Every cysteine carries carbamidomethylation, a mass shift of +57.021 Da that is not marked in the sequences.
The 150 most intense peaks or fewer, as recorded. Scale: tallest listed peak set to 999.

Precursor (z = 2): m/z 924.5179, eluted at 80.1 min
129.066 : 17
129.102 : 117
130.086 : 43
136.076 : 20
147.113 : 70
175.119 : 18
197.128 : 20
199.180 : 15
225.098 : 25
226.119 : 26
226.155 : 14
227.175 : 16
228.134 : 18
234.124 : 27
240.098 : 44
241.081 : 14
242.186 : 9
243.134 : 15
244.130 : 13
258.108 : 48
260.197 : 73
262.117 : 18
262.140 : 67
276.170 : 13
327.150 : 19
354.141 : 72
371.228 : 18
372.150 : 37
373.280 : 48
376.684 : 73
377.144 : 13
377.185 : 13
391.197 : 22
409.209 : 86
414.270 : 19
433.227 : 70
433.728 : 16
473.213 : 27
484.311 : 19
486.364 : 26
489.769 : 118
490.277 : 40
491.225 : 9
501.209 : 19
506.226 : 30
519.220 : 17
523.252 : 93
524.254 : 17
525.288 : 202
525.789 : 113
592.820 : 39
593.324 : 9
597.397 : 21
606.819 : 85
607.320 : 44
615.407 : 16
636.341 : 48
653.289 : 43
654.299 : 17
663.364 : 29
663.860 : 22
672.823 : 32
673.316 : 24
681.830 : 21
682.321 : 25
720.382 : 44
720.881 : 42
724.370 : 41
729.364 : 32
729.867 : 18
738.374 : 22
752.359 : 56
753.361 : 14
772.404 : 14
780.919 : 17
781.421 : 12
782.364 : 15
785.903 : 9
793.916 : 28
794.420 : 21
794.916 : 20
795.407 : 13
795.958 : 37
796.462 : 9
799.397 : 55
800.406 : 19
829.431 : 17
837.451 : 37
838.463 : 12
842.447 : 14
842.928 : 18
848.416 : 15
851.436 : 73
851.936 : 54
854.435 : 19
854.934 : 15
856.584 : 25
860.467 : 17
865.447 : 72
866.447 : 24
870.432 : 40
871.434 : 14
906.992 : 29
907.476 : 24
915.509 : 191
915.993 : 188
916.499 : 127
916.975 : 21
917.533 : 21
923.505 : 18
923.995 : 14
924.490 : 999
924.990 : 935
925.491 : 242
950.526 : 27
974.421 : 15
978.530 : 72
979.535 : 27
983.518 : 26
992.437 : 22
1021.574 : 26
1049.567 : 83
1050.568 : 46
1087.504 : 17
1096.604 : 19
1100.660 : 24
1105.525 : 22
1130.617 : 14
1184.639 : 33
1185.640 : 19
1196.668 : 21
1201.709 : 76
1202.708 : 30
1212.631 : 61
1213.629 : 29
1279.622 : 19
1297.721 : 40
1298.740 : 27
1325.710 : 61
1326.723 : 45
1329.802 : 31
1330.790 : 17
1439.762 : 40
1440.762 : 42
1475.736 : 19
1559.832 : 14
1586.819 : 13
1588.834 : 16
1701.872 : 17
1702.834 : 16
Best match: EQNFKTEDLKEIILK, probability 90%
Modifications: none
Calculated mass: 1847.0040 Da
Mass error: +9.3 ppm
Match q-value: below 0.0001
Protein match: Adenosine kinase (NEMVEDRAFT_v1g163941, A7RXR7)
Position in protein: 240-254
Measured neutral mass: 1847.021 Da
Residues the ladder does not order: E1-Q2, E7-D8
Annotated peaks:
ion	m/z
y1-H2O+	129.102
y1-NH3+	130.086
y1+	147.113
b2-H2O+	240.098
b2-NH3+	241.081
y2-H2O+	242.186
b2+	258.108
y2+	260.197
b3-H2O+	354.141
LKE internal	371.228
b3+	372.150
y3+	373.280
LKEI internal	484.311
y4+	486.364
a4+	491.225
b4-H2O+	501.209
b4+	519.220
y5-H2O+	597.397
y5+	615.407
b11-H2O++	672.823
b11-NH3++	673.316
b11++	681.830
b12-H2O++	729.364
b12-H2O++ iso1	729.867
b12++	738.374
b13-H2O++	785.903
y13++	795.958
y13++ iso1	796.462
b14-H2O++	842.447
y7+	856.584
precursor-H2O++	915.509
precursor-NH3++	915.993
precursor-NH3++ iso1	916.499
b8-H2O+	974.421
b8+	992.437
b9-H2O+	1087.504
y9+	1100.660
b9+	1105.525
y10+	1201.709
y10+ iso1	1202.708
y11+	1329.802
b12+	1475.736
b13+	1588.834

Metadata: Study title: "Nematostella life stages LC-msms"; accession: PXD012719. The specimen is from Nematostella vectensis. Peptides were produced with trypsin as the protease. Tandem mass spectra were obtained on Q Exactive by means of HCD fragmentation.